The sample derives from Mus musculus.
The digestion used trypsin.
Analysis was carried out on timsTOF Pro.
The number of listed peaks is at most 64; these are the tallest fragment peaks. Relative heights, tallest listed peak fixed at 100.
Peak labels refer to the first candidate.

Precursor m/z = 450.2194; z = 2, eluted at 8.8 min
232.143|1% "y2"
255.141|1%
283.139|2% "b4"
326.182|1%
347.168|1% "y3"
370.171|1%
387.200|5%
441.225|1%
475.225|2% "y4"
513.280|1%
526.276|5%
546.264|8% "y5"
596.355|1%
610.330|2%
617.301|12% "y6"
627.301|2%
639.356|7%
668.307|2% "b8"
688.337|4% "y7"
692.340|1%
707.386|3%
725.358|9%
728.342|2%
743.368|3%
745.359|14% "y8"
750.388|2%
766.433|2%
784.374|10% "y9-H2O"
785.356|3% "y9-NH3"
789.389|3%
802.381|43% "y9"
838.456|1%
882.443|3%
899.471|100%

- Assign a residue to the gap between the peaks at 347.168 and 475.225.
  That is a gap of 128.057, so it matches glutamine (Q) (residue mass 128.059).

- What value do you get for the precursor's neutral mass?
  Take the m/z, subtract 1.00728, multiply what remains by 2, and you get 898.424 Da.

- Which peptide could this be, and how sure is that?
  PGGAAAQDGR
P(correct): 0.99